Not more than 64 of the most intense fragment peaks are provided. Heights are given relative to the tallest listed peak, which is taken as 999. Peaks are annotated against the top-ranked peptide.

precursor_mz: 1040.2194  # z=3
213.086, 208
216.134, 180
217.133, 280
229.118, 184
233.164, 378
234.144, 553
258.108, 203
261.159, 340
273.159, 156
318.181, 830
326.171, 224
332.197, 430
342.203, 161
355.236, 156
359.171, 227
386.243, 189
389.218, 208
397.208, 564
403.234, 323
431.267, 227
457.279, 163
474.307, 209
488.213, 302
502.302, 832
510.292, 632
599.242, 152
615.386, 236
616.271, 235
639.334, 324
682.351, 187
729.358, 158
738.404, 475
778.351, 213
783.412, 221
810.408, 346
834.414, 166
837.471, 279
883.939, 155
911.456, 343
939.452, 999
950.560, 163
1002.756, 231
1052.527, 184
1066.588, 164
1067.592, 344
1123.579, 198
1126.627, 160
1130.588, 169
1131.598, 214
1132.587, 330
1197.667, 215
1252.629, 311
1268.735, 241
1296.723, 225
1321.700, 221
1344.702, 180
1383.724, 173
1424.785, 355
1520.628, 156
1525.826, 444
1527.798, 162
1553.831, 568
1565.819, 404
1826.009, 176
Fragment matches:
216.134 → y2-H2O
229.118 → int(VE)
233.164 → int(FL-CO)
234.144 → y2
258.108 → int(QE)
261.159 → int(FL)
318.181 → b3
332.197 → int(FLA)
342.203 → int(VEL)
359.171 → int(PFN)
397.208 → y3
431.267 → b4
474.307 → a5
488.213 → int(EPFN)
502.302 → b5
510.292 → y4
615.386 → b6
616.271 → int(PFNEQ)
639.334 → y5
682.351 → int(PEREAV)
729.358 → int(PFNEQL)
738.404 → y6
783.412 → y13++
837.471 → y7
950.560 → y8
1052.527 → y18-H2O++
1126.627 → b10
1130.588 → y19-H2O++
1132.587 → b20-H2O++
1197.667 → b11
1252.629 → y21++
1268.735 → a12
1296.723 → b12
1321.700 → y11
1344.702 → y23++
1424.785 → b13
1525.826 → a14
1553.831 → b14
1565.819 → y13
Top candidate: AVFLAIPEREAVQEPFNEQLVVELYSK (near certain)
PTMs: none
Explained intensity: 67%
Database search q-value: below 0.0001
From protein: Small ribosomal subunit protein uS4 (rpsD, P59129)
Location: 177-203
Species: Chlorobaculum tepidum

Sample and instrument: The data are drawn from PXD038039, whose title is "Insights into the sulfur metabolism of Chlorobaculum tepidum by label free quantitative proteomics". Sampled organism(s): Chlorobaculum tepidum TLS. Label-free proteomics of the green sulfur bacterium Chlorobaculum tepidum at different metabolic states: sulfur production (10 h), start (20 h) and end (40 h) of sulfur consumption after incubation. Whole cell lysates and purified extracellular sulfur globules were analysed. Experimental condition: material: whole cell lysate; time: 40 hours post incubation. Proteins were cut into peptides with trypsin. Fragmentation technique: HCD.